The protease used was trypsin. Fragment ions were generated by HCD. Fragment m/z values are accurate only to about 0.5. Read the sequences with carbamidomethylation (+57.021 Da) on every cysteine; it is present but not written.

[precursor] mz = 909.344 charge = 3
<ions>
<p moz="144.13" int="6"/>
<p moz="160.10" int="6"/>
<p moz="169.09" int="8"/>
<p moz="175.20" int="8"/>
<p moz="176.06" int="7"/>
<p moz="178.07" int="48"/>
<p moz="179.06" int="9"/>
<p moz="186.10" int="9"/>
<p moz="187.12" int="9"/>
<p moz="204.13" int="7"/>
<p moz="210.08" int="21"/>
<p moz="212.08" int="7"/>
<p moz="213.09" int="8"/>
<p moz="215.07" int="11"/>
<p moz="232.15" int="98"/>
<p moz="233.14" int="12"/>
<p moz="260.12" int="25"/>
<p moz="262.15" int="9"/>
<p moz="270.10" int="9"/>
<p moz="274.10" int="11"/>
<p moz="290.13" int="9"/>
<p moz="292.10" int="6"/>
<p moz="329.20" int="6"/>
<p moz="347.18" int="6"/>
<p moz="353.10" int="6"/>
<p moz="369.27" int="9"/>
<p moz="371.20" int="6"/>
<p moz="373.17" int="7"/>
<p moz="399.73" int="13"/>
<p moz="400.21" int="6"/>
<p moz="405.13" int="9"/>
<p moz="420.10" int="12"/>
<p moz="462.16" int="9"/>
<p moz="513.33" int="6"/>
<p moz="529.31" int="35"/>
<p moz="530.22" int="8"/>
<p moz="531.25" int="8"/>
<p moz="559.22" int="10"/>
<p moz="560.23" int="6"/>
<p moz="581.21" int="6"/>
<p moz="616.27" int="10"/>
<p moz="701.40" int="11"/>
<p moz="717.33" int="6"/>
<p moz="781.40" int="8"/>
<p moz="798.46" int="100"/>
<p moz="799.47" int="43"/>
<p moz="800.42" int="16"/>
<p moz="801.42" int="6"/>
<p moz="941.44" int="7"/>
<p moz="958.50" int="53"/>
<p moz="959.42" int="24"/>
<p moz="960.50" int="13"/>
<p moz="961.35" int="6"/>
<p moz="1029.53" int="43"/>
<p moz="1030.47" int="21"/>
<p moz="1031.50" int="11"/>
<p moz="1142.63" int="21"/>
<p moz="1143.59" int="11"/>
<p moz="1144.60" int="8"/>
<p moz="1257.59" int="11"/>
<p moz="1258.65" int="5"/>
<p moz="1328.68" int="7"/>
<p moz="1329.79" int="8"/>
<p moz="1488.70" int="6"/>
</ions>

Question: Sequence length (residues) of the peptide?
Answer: It has 24 residues.

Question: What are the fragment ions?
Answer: 175.20 y1 | 232.15 y2 | 260.12 b2 | 369.27 y3 | 399.73 y7^2 | 420.10 b3 | 529.31 y4 | 530.22 y4+i | 531.25 b4-18 | 701.40 y6 | 781.40 y7-17 | 798.46 y7 | 799.47 y7+i | 958.50 y8 | 959.42 y8+i | 1029.53 y9 | 1030.47 y9+i | 1142.63 y10 | 1143.59 y10+i | 1257.59 y11 | 1258.65 y11+i | 1328.68 y12 | 1488.70 y13

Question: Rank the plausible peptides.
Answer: CVCEDGFTGPDCADLACPGDCHGR (confidence 0.99)

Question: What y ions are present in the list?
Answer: y1, y2, y3, y4, y6, y7, y8, y9, y10, y11, y12 and y13.

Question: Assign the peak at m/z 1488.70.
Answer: For m/z 1488.70, the assignment is y13: the last 13 residues (CADLACPGDCHGR), charge 1+.

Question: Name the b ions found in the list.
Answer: b2 and b3.

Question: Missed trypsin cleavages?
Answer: Zero missed sites.